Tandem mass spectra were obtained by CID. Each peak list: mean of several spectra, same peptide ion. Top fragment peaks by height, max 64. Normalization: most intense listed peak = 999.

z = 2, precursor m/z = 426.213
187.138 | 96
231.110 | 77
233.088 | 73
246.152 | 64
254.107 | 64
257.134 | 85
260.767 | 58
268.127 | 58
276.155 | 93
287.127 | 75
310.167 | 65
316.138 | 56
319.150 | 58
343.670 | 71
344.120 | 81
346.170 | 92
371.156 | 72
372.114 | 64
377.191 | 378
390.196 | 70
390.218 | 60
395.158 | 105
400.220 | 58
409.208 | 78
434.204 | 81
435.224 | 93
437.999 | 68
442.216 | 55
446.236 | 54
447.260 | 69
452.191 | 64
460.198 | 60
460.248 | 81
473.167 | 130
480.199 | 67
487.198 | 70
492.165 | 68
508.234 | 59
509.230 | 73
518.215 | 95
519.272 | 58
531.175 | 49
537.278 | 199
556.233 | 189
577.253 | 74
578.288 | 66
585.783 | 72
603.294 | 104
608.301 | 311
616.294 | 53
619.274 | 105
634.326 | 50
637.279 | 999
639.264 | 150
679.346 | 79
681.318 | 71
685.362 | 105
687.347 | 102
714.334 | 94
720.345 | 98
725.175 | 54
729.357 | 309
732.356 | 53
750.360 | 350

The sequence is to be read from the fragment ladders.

The 2+ precursor at m/z 426.213 corresponds to a neutral mass of 850.411 Da.

y ions, from the C-terminus, starting at water plus a proton (19.018):
y2 276.155: +257.137 = a gap that may be E + K, or R + T (this step gives no order)
y3 377.191: +101.036 = T
y4 508.234: +131.043 = M
y5 637.279: +129.045 = E
y6 750.360: +113.081 = L/I
Last y ion to MH+: 101.06 = T

These steps get as far as TLEMT<257.137>, leaving the gaps open. Leu and Ile weigh the same, so both are written L.

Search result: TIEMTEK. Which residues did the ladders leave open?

EK accounts for the 257.137 gap (calc. 257.138).
Whole peptide: calculated 850.411 Da, measured 850.411.

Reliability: high, 99%
Labelled peaks: y(2) +EK at 276.155 | y(3) +T at 377.191 | y(4) +M at 508.234 | y(5) +E at 637.279 | y(5)++ at 319.150 | y(6) +I at 750.360 | y(5)-H2O at 619.274 | y(6)-H2O at 732.356 | a(2) at 187.138